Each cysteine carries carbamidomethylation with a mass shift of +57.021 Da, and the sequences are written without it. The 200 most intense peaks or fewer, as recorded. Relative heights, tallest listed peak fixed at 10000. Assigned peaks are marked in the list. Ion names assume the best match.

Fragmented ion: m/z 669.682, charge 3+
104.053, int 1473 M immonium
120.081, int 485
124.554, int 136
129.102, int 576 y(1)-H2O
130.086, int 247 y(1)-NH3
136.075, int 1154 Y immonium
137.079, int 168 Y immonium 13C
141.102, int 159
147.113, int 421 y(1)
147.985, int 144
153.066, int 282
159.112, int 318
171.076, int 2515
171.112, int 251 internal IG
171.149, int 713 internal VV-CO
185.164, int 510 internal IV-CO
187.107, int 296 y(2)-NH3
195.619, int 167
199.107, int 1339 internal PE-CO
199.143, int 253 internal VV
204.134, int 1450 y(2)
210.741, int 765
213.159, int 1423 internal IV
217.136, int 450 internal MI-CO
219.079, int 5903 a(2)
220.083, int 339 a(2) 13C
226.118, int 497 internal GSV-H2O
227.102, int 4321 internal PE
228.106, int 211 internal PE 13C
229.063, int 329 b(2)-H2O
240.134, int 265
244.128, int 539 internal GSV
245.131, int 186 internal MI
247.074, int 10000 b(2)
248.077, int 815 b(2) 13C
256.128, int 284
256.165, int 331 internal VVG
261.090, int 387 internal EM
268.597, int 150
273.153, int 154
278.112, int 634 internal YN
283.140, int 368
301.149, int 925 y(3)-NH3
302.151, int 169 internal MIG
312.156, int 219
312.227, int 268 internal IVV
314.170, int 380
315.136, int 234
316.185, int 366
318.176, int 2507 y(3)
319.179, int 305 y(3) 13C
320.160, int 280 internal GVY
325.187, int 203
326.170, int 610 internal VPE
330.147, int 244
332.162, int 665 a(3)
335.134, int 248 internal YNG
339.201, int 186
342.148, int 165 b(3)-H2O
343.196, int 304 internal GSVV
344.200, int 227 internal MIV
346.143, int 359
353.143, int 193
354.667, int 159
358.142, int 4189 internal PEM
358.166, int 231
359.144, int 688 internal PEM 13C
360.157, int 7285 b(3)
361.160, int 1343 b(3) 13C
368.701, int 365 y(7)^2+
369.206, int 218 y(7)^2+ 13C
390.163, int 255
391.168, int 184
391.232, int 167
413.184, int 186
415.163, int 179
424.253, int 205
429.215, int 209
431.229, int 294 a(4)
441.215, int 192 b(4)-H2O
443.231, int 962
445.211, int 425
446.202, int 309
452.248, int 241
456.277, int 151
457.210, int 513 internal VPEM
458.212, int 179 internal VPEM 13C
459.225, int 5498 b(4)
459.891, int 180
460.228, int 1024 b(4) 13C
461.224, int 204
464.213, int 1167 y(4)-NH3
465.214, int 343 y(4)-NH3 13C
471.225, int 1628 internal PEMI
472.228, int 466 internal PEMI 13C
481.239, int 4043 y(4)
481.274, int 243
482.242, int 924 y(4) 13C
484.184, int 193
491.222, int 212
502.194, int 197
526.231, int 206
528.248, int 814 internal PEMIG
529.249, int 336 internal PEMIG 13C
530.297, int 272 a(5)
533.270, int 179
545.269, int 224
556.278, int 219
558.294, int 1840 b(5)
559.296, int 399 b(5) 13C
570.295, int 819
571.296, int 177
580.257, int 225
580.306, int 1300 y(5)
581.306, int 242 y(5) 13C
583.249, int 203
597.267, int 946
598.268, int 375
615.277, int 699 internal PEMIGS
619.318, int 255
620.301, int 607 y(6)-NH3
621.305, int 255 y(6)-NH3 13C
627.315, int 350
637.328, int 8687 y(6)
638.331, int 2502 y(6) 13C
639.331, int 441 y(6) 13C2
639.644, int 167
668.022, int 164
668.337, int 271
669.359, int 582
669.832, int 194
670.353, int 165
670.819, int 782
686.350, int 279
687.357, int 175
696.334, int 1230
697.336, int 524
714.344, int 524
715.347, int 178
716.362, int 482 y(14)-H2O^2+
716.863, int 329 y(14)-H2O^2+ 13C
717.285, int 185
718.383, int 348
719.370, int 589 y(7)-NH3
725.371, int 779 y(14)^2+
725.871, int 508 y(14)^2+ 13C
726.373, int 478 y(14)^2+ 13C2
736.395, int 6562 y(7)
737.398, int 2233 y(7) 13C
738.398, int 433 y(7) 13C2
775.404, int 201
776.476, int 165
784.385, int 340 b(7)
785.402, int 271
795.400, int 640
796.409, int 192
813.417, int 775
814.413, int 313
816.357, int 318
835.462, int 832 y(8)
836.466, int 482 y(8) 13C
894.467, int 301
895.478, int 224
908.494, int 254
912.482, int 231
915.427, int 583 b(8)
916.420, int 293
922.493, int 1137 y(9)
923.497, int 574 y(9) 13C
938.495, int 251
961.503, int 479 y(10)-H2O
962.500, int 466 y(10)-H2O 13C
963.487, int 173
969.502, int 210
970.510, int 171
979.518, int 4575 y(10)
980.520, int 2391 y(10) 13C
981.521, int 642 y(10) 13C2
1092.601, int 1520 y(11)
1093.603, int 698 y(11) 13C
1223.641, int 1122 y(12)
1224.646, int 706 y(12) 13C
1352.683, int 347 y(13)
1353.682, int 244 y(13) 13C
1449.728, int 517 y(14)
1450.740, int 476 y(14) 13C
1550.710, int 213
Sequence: DMIVVPEMIGSVVGVYNGK - 0.99
Modified residues: none
Calculated monoisotopic mass: 2006.0217 Da
Bonds covered: 17 of 18
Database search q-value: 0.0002
Precursor neutral mass: 2006.024 Da
Residues whose order the peaks leave open: D1-M2

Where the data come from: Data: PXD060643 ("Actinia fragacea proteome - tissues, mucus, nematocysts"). Origin (species): Actinia fragacea. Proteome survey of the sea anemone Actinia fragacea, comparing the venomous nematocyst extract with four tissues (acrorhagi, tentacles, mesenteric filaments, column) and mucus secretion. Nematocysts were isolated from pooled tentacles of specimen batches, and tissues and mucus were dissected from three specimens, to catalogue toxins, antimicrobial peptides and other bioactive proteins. Sample details: material: nematocysts; extract: SDT buffer protein extract, trypsin digest. Proteins were digested with trypsin. Spectra from Q Exactive HF.